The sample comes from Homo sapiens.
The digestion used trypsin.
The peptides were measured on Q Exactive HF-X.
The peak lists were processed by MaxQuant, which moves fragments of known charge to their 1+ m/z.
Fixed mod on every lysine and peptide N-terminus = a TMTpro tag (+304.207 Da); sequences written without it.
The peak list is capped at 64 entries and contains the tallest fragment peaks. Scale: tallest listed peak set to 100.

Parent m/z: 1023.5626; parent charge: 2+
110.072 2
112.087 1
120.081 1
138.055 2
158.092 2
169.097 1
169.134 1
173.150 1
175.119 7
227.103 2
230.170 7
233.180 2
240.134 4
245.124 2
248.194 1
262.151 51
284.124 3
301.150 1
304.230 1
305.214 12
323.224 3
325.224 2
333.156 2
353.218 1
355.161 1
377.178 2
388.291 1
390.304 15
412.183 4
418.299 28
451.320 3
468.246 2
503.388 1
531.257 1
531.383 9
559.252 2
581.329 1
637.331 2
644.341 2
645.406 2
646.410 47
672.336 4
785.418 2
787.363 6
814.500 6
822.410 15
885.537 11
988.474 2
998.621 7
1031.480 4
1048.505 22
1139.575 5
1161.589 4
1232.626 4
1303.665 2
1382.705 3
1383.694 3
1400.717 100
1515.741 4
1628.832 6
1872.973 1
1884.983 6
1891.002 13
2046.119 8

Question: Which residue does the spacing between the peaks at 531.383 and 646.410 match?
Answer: They sit 115.027 apart, and that matches asparagine (N) with deamidation (residue mass 115.027).

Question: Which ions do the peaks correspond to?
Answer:
- 112.09: R-NH3 immonium
- 120.08: F immonium
- 158.09: y1-NH3+
- 169.10: int PA
- 175.12: y1+
- 227.10: int PE
- 240.13: int PAA
- 245.12: y2-NH3+
- 262.15: y2+
- 284.12: int N(+0.98)PA
- 305.21: whole tag
- 333.16: int GQF
- 353.22: int PAAI
- 355.16: int N(+0.98)PAA
- 377.18: y3+
- 390.30: a1+
- 412.18: int PEGQ
- 418.30: b1+
- 503.39: a2+
- 531.38: b2+
- 559.25: int PEGQF
- 637.33: y5+
- 646.41: b3+
- 672.34: int PEGQFI
- 814.50: b5+
- 822.41: y7+
- 885.54: b6+
- 998.62: b7+
- 1031.48: y9-NH3+
- 1048.51: y9+
- 1161.59: y10+
- 1232.63: y11+
- 1303.67: y12+
- 1382.71: y13-H2O+
- 1383.69: y13-NH3+
- 1400.72: y13+
- 1515.74: y14+
- 1628.83: y15+
- 2046.12: p+

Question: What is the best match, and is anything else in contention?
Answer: ILN(+0.98)PAAIPEGQFIDSR
Assignment confidence: near certain, 99%
Other possibilities: n/a

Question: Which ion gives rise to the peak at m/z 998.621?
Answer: The ion b7+ accounts for m/z 998.621: the first 7 residues (ILNPAAI), charge 1+.